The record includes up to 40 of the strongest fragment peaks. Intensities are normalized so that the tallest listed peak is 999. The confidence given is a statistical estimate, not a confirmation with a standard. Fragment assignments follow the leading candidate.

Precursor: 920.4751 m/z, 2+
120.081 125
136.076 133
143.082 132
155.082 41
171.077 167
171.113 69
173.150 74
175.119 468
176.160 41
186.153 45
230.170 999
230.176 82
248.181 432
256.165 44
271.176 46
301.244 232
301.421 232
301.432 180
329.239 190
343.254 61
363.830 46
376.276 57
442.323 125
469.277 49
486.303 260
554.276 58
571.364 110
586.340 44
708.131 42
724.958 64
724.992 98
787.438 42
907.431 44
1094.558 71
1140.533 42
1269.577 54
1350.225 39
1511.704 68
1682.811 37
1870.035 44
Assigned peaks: {"175.119": "y1", "486.303": "y4", "1140.533": "y10", "1269.577": "y11", "1511.704": "y13", "329.239": "b1", "442.323": "b2", "571.364": "b3", "787.438": "b5", "1094.558": "b8", "271.176": "y2-NH3", "469.277": "y4-NH3", "301.244": "a1", "136.076": "imm Y", "230.170": "tag ion"}
Best candidate: (tmt)-VLEESSGYMEPTLR
ID confidence: firm, 99%
Formula: C77[13C]4H131N18[15N]O27S
Calculated mass: 1838.9287 Da
Error: +3.8 ppm
Bonds covered: 8 of 13
Protein match: Ryanodine receptor 2 (Ryr2, E9Q401)
Location: 4559-4572
Protein's organism: Mus musculus
Precursor neutral mass: 1838.936 Da
Residues whose order the peaks leave open: S6-Y8, M9-E10, P11-L13

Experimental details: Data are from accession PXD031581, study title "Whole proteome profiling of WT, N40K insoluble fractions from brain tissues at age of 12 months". Sampled organism(s): Mus musculus. Experimental condition: run type: fraction series; material: hippocampus; time: 12 months of age; extract: RIPA-insoluble fraction (8 M urea, 2% SDS); tmt mix: wild type and N40K transgenic; fraction: 32. Digestion protease: trypsin. Acquisition details: instrument Q Exactive HF, fragmentation HCD.